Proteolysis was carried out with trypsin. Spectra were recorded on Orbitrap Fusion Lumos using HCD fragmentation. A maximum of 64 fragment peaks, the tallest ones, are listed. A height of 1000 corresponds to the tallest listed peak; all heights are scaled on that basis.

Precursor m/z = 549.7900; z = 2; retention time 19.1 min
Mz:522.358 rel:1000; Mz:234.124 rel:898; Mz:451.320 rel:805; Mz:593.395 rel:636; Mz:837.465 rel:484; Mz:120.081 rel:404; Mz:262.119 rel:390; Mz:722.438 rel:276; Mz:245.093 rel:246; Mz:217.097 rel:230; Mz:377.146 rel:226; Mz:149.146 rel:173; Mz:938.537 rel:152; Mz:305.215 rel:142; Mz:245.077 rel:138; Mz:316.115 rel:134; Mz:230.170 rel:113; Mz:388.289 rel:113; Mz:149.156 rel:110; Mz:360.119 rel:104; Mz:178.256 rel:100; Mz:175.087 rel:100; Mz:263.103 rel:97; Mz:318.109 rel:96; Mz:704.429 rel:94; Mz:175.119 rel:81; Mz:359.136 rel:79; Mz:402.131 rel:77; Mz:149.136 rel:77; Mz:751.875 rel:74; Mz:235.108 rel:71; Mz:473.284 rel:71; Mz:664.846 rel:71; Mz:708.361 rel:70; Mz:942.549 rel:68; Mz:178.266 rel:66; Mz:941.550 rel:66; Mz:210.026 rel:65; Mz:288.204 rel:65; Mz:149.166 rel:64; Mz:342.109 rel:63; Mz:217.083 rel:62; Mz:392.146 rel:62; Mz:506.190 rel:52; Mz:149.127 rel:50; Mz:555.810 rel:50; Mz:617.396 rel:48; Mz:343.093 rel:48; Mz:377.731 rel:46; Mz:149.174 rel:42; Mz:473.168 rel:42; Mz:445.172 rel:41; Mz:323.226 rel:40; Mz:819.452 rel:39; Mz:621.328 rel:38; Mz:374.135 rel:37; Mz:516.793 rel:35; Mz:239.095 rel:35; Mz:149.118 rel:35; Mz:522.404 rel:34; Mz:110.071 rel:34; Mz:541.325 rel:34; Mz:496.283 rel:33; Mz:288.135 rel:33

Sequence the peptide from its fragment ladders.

The precursor's neutral mass is 1097.565 Da, given m/z 549.7900 and charge 2+.

y ladder, read from the C-terminal end, beginning with water plus a proton (19.018):
y1 451.320: +432.302 = K(+304.21)
y2 522.358: +71.038 = A
y3 593.395: +71.037 = A
y4 722.438: +129.043 = E
y5 837.465: +115.027 = D
Remaining mass between the last y ion and MH+: 261.11 = possibly F + N

Starting from a proton (1.007), the b series reads from the N-terminus:
b2 262.119: +261.112 = possibly F + N
b3 377.146: +115.027 = D
b4 506.190: +129.044 = E
From: last b ion; to: whole peptide (MH+ - H2O); difference: 574.37 = residues left unassigned

Sequence with mass gaps: (261.112 Da)DEAAK(tmtpro).

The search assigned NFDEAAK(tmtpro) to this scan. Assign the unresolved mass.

Gap 261.112 -> NF (261.111)
Its calculated mass is 1097.568 Da, and the precursor gives 1097.565.

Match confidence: near certain, 99%
Annotated peaks:
522.358,y2+
234.124,a2+
451.320,y1+
593.395,y3+
837.465,y5+
120.081,imm(F)
262.119,b2+
722.438,y4+
245.093,b2-NH3+
377.146,b3+
305.215,intact tag
245.077,int DE
316.115,int DEA
360.119,b3-NH3+
263.103,int FD
704.429,y4-H2O+
359.136,b3-H2O+
235.108,int FD-CO
217.083,int DE-CO
392.146,int FDE
506.190,b4+
819.452,y5-H2O+
374.135,int FDE-H2O